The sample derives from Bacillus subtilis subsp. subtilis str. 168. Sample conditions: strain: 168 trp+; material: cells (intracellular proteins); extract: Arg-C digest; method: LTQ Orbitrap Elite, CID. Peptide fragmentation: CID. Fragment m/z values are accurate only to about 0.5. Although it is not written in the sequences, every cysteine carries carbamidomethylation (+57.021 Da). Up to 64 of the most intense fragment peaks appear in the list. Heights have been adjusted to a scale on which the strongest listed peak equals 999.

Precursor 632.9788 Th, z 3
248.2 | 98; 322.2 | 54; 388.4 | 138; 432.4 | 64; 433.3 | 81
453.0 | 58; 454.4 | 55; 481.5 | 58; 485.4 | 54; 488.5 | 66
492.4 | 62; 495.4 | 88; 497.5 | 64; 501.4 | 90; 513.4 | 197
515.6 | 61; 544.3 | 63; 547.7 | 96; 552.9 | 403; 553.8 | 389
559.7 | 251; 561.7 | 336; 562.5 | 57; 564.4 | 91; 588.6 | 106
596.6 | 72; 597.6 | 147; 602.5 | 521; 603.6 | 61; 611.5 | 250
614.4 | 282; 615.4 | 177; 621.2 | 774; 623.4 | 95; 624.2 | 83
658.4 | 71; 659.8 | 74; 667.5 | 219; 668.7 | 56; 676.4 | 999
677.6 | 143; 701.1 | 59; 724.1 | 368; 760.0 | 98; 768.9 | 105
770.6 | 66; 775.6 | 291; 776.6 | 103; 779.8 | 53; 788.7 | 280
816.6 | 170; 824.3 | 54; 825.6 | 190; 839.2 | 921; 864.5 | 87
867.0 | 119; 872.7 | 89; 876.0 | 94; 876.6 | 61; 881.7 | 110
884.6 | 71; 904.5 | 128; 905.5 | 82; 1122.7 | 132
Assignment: GYTELKTAEEVDEALTK 0.90
Calculated monoisotopic mass: 1895.9364 Da
Organism: Bacillus subtilis
Measured neutral mass: 1895.915 Da
Specificity: one end was not made by the enzyme
Residues the ladder does not order: K6-T7, D12-E13
Fragment ions: {"248.2": "y2", "432.4": "y4", "676.4": "y6", "775.6": "y7", "904.5": "y8", "453.0": "y8++", "552.9": "y10++", "667.5": "y12++", "724.1": "y13++", "788.7": "y14++", "839.2": "y15++", "614.4": "y16+++", "322.2": "b3", "564.4": "b5", "864.5": "b8", "497.5": "b9++", "1122.7": "b10", "611.5": "b11++", "768.9": "b14++", "825.6": "b15++", "876.0": "b16++", "488.5": "b9-H2O++", "602.5": "b11-H2O++", "760.0": "b14-H2O++", "816.6": "b15-H2O++", "867.0": "b16-H2O++", "388.4": "y7++ or b7-H2O++", "561.7": "y5 or b10++", "677.6": "y6 isotope", "776.6": "y7 isotope", "905.5": "y8 isotope"}